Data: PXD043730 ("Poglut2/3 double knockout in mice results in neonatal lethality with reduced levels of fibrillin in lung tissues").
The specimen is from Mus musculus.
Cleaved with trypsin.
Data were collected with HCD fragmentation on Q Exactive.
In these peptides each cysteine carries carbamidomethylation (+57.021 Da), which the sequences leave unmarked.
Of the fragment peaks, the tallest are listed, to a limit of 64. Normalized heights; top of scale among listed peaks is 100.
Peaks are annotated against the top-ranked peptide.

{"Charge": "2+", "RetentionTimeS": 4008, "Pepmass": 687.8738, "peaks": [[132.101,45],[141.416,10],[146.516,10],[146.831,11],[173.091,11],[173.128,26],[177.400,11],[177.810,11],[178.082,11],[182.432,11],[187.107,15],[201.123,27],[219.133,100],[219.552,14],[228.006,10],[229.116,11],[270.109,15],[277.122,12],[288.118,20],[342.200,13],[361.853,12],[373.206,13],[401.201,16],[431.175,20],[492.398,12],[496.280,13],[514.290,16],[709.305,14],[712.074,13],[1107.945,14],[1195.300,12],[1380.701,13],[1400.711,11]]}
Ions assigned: 132.10 y1 +L; 219.13 y2 +S; 173.09 b2 +AT; 288.12 b3 +D; 401.20 b4 +L; 514.29 b5 +L; 201.12 y2-H2O; 270.11 b3-H2O; 373.21 a4; 187.11 int(VS); 229.12 int(DL); 342.20 int(DLL); 431.18 int(LDDS)
Suggested sequence: ATDLLLDDSLVSL, 0.99
Theoretical neutral mass: 1373.7290 Da; Bonds covered: 6 of 12; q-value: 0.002; Protein: Peroxiredoxin-5, mitochondrial (Prdx5, P99029); Protein positions: 156-168; Neutral mass: 1373.733 Da